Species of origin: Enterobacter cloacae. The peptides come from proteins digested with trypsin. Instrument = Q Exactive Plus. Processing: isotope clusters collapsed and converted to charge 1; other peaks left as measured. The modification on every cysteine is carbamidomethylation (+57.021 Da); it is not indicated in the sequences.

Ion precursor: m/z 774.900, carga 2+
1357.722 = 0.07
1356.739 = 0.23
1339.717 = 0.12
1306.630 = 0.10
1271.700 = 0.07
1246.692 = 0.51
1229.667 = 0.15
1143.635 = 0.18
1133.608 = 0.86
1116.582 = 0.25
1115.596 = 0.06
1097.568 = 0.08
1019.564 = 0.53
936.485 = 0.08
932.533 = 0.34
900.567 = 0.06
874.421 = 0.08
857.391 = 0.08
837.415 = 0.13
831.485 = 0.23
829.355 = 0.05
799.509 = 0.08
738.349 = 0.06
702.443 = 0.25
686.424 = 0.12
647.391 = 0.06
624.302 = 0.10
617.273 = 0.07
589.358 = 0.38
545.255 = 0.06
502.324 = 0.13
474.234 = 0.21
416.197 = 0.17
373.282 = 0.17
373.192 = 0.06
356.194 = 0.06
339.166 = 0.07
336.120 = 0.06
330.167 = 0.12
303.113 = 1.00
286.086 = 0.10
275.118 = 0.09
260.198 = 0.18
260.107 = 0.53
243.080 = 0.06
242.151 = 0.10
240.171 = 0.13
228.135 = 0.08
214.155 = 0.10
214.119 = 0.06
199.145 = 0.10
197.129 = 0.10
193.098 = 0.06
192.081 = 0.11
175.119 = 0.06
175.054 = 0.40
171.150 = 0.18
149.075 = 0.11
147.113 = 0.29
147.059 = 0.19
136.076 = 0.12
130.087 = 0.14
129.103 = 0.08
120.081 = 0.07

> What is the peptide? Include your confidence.
[Carbamyl]-MQLNSTEISELIK (highly likely)

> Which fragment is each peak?
y1+: 147.113
y2+: 260.198
y3+: 373.282
y4+: 502.324
y5+: 589.358
y6+: 702.443
y7+: 831.485
y8+: 932.533
y9+: 1019.564
y10+: 1133.608
y11+: 1246.692
b1+: 175.054
b2+: 303.113
b3+: 416.197
b5+: 617.273
y1-H2O+: 129.103
y1-NH3+: 130.087
y10-H2O+: 1115.596
y10-NH3+: 1116.582
y11-NH3+: 1229.667
y12-H2O+: 1356.739
y12-NH3+: 1357.722
b2-NH3+: 286.086
b7-H2O+: 829.355
a1+: 147.059
a2+: 275.118
internal-QL-CO: 214.155
internal-LN: 228.135
internal-QL: 242.151
internal-EIS: 330.167
internal-QLN: 356.194